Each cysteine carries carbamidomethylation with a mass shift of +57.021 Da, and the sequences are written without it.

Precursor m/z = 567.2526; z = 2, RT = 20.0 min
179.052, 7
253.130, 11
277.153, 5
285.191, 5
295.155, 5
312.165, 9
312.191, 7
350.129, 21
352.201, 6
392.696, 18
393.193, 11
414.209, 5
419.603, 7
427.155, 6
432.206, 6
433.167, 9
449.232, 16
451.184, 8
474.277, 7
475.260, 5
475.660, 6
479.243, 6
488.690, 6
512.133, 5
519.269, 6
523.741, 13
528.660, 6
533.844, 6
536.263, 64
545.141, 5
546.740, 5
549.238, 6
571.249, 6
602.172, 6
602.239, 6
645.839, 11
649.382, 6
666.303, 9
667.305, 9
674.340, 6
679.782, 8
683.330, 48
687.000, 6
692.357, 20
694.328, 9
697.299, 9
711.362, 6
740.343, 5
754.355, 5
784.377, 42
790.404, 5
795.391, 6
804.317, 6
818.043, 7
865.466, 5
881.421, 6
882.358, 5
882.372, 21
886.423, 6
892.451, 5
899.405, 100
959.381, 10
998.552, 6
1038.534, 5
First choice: SFDTFSHHR
Match confidence: 0.99
PTMs: none
Molecular formula: C50H68N16O15
Theoretical neutral mass: 1132.5050 Da
Bond coverage: 7 of 8
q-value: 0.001
Termini: one end was not made by the enzyme
Ion assignments:
449.232  y3
536.263  y4
683.330  y5
784.377  y6
392.696  y6++
899.405  y7
523.741  y8++
350.129  b3
451.184  b4
959.381  b8
295.155  y2-NH3
432.206  y3-NH3
666.303  y5-NH3
882.372  y7-NH3
433.167  b4-H2O
804.317  b7-H2O

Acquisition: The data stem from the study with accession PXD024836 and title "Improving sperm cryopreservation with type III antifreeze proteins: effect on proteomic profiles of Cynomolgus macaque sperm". Sample details: organism: Macaca fascicularis; material: sperm. Digest: trypsin. Data acquired on timsTOF Pro.